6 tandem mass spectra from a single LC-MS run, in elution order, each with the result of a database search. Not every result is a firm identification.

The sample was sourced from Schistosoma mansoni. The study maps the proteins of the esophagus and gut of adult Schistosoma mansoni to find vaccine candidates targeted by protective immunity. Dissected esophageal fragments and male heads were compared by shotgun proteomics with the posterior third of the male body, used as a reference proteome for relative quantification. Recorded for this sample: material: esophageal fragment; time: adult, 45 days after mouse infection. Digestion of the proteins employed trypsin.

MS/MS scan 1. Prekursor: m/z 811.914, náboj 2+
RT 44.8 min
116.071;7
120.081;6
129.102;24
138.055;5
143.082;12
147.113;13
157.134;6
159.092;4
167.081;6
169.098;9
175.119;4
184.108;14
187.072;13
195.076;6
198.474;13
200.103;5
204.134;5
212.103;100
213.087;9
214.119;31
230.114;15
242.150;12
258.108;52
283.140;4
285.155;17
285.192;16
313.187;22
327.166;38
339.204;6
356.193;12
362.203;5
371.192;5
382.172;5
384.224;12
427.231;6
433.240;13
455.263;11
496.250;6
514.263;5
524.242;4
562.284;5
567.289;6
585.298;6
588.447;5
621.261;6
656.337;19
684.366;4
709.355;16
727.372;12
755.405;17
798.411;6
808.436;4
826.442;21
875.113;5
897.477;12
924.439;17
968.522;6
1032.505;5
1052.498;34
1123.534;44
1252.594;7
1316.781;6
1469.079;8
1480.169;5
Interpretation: AAAVAATQAAAAAAAN[Deamidated]PNP (prob. 0.65); else AAAVAATQAAAAAAANPNP isolated at M+1 (prob. 0.25)
The extra dalton could be deamidation or an isotope peak.
Measured neutral mass: 1621.813 Da
Fragment ions (first sequence):
- 116.07: y1
- 143.08: b2
- 212.10: y2-H2O
- 213.09: y2-NH3
- 214.12: b3
- 230.11: y2
- 242.15: internal-AAV
- 258.11: internal-AAN[Deamidated]
- 285.16: internal-AAAA
- 285.19: a4
- 313.19: b4
- 327.17: y3
- 384.22: b5
- 455.26: b6
- 684.37: b8
- 755.41: b9
- 808.44: b10-H2O
- 826.44: b10
- 897.48: b11
- 968.52: b12

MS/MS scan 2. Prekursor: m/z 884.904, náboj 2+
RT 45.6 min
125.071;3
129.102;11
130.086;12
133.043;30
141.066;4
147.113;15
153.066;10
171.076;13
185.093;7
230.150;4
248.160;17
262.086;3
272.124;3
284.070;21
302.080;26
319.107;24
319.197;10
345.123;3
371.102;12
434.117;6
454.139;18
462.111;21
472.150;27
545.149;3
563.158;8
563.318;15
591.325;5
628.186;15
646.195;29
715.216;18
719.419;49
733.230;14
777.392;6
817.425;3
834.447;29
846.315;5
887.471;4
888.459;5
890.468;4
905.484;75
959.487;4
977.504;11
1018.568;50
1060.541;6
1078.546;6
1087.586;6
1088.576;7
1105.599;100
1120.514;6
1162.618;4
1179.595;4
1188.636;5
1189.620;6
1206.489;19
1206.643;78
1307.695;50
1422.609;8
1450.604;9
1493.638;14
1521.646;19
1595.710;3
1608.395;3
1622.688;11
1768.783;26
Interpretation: C[Pyro-carbamidomethyl]SAC[Carbamidomethyl]TTSLADRPFATK (prob. 0.70)
Measured neutral mass: 1767.793 Da
Fragment ions:
- 129.10: y1-H2O
- 130.09: y1-NH3
- 133.04: immonium C(cam)
- 147.11: y1
- 230.15: y2-H2O
- 248.16: y2
- 262.09: internal-C[Carbamidomethyl]T
- 284.07: b3-H2O
- 302.08: b3
- 319.11: internal-SAC[Carbamidomethyl]
- 319.20: y3
- 434.12: a4
- 462.11: b4
- 545.15: b5-H2O
- 563.16: b5
- 563.32: y5
- 646.20: b6-H2O
- 719.42: y6
- 733.23: b7-H2O
- 817.43: y7-NH3
- 834.45: y7
- 846.32: b8-H2O
- 887.47: y8-H2O
- 888.46: y8-NH3
- 905.48: y8
- 1018.57: y9
- 1087.59: y10-H2O
- 1088.58: y10-NH3
- 1105.60: y10
- 1188.64: y11-H2O
- 1189.62: y11-NH3
- 1206.49: b11
- 1206.64: y11
- 1307.70: y12
- 1422.61: a13
- 1450.60: b13
- 1521.65: b14
- 1622.69: b15

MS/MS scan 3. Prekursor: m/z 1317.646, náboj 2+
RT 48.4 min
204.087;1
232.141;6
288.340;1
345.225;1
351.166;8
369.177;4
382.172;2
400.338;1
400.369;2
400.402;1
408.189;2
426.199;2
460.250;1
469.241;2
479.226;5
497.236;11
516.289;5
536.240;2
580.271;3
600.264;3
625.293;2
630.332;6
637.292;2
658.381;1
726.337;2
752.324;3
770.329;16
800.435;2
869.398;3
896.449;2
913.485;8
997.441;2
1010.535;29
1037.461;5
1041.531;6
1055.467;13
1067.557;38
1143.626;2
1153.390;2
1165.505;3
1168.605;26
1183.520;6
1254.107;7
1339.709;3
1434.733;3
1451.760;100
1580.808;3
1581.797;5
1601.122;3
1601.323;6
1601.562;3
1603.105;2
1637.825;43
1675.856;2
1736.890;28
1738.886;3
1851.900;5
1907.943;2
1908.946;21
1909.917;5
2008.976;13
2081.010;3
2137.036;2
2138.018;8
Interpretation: GAP[Oxidation]GPTGATGDVGEP[Oxidation]GLTGPP[Oxidation]GLNGNIGR (prob. 0.65)
Measured neutral mass: 2633.277 Da
Fragment ions:
- 232.14: y2
- 345.23: y3
- 369.18: internal-P[Oxidation]GPT
- 426.20: internal-P[Oxidation]GPTG
- 469.24: a6
- 479.23: b6-H2O
- 497.24: b6
- 516.29: y5
- 536.24: b7-H2O
- 625.29: b8
- 630.33: y6
- 726.34: b9
- 800.44: y8
- 896.45: y9-NH3
- 913.49: y9
- 1010.54: y10
- 1067.56: y11
- 1165.51: b14-H2O
- 1168.61: y12
- 1183.52: b14
- 1434.73: y15-NH3
- 1451.76: y15
- 1580.81: y16
- 1637.83: y17
- 1736.89: y18
- 1851.90: y19
- 1908.95: y20
- 2081.01: y22

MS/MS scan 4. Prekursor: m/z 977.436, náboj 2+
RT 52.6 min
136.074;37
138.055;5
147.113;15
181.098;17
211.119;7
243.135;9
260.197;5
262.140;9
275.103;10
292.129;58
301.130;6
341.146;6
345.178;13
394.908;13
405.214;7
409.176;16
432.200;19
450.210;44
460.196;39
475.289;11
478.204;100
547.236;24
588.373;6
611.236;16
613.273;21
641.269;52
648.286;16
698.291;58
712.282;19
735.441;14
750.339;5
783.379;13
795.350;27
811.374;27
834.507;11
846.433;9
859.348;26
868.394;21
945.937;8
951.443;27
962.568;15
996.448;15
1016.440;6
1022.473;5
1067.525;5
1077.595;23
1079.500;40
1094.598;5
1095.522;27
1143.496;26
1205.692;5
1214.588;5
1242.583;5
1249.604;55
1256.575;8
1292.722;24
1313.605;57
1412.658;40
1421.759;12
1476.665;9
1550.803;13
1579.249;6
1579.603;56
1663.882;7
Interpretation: AN[Ammonia-loss]ATHYGLGAGVFTSDM[Oxidation]DK (prob. 0.70)
Measured neutral mass: 1952.857 Da
Fragment ions:
- 136.07: immonium Y
- 147.11: y1
- 262.14: y2
- 301.13: internal-HY
- 341.15: b4
- 345.18: y3-CH4SO
- 405.21: internal-GVFT
- 409.18: y3
- 450.21: a5
- 460.20: b5-H2O
- 478.20: b5
- 547.24: y5-CH4SO
- 611.24: y5
- 613.27: a6
- 641.27: b6
- 648.29: y6-CH4SO
- 698.29: b7
- 712.28: y6
- 783.38: a8
- 795.35: y7-CH4SO
- 811.37: b8
- 859.35: y7
- 868.39: b9
- 951.44: y9-CH4SO
- 996.45: b11
- 1022.47: y10-CH4SO
- 1067.53: a12
- 1079.50: y11-CH4SO
- 1095.52: b12
- 1143.50: y11
- 1214.59: a13
- 1242.58: b13
- 1249.60: y13-CH4SO
- 1256.58: y12
- 1313.61: y13
- 1412.66: b15-H2O
- 1476.67: y14

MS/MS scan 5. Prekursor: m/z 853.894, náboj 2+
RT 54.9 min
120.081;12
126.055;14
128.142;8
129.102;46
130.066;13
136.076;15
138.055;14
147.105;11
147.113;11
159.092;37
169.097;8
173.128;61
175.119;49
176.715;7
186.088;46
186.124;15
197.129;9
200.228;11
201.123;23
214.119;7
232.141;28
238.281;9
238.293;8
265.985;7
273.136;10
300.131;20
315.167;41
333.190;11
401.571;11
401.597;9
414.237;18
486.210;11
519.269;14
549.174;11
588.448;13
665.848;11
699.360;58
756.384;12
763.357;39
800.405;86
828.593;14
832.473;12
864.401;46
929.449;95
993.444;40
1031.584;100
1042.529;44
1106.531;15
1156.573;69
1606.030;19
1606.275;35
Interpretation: ANNWNLETPM[Oxidation]WTGR isolated at M+1 (prob. 0.70); else ANNWNLETP[Oxidation]MWTGR isolated at M+1 (prob. 0.25)
The doubt is over which residue is modified.
Measured neutral mass: 1705.773 Da (M+1 peak)
Fragment ions (first sequence):
- 159.09: immonium W
- 175.12: y1
- 186.09: b2
- 232.14: y2
- 300.13: b3
- 333.19: y3
- 486.21: b4
- 519.27: y4
- 699.36: y6-CH4SO
- 763.36: y6
- 800.41: y7-CH4SO
- 864.40: y7
- 929.45: y8-CH4SO
- 993.44: y8
- 1042.53: y9-CH4SO
- 1106.53: y9
- 1156.57: y10-CH4SO

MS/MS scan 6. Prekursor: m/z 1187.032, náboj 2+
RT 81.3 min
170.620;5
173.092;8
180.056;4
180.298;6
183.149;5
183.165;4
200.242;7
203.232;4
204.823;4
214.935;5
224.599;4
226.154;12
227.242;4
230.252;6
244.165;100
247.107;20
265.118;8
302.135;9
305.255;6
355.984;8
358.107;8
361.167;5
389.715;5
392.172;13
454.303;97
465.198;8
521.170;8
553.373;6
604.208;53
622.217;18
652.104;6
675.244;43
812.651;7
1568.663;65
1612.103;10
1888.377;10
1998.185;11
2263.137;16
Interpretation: C[Pyro-carbamidomethyl]DVYTAEYDLEADEYVPLPK (prob. 0.40)
Measured neutral mass: 2372.049 Da
Fragment ions:
- 173.09: internal-TA
- 226.15: y2-H2O
- 244.17: y2
- 247.11: internal-YT-H2O
- 265.12: internal-YT
- 302.14: internal-TAE
- 358.11: b3
- 454.30: y4
- 465.20: internal-YTAE
- 521.17: b4
- 553.37: y5
- 604.21: b5-H2O
- 622.22: b5
- 675.24: b6-H2O